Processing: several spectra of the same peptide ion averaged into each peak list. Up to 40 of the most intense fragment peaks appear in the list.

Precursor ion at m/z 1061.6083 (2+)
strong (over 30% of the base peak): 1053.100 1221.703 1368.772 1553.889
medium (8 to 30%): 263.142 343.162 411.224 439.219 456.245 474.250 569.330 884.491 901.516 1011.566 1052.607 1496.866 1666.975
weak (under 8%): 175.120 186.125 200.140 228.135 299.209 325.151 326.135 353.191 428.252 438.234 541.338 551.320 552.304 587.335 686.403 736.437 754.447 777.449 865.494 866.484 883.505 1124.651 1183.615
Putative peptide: QVDILGKFPLPVEVIPMAR [99%]
Bonds covered: 13 of 18; Organism: Escherichia coli; Order taken from the database: Q1-V2, P11-E13, P16-A18
Ion assignments: y(11) (1221.703), y(12) (1368.772), y(14) (1553.889), p-NH3++ (1053.100), y(9) (1011.566), b(4) (456.245), b(3) (343.162), y(4) (474.250), b(8) (901.516), b(8)-NH3 (884.491), p-H2O++ (1052.607), b(4)-NH3 (439.219), y(15) (1666.975), b(5) (569.330), y(13) (1496.866), b(8)-H2O (883.505), a(4) (428.252), b(4)-H2O (438.234), b(3)-H2O (325.151), b(5)-NH3 (552.304), b(2) (228.135), GK internal (186.125), y(1) (175.120), b(7) (754.447), a(2) (200.140), y(6) (686.403), LGK internal (299.209), y(5) (587.335), b(7)-H2O (736.437), b(3)-NH3 (326.135), y(10) (1124.651), b(5)-H2O (551.320), a(5) (541.338), y(14)++ (777.449)

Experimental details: Species of origin: Escherichia coli. The technique used to fragment the peptides was HCD.